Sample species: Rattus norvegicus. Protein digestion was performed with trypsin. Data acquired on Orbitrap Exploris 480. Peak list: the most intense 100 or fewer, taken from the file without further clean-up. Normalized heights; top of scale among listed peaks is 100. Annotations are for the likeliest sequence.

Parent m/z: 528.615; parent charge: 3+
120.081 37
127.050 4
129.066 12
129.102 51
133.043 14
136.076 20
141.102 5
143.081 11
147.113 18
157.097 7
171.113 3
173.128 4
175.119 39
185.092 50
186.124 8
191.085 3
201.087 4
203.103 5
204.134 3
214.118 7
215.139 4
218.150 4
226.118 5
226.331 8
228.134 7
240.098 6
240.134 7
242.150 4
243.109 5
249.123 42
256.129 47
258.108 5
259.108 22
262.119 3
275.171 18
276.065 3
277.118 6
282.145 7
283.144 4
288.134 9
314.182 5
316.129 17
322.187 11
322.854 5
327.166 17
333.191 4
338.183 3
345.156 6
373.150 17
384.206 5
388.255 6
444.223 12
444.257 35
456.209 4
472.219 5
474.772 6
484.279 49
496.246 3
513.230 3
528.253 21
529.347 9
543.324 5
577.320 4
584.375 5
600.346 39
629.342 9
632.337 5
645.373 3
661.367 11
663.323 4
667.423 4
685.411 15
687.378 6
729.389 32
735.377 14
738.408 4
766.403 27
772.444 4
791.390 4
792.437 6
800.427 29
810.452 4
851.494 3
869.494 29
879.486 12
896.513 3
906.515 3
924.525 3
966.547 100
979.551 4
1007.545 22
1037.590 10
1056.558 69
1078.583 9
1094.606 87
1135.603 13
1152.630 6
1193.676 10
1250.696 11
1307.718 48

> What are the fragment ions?
immonium F 120.08; y1 175.12; int(GGV) 214.12; int(GAP) 226.12; int(VGA) 228.13; a2 249.12; b2-H2O 259.11; int(FGG) 262.12; b2 277.12; int(PPS) 282.15; b3-H2O 316.13; b4-H2O 373.15; b5-H2O 472.22; y9-H2O 2+ 474.77; y6 685.41; y7 772.44; y8 869.49; y9 966.55; y10 1037.59; y11 1094.61; y12 1193.68; y13 1250.70; y14 1307.72

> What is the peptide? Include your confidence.
EFGGVGAPPSPGVTRR
Probability correct: 99%

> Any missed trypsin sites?
Cleavage was missed after R15, for a total of 1.

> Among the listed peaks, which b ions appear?
b2.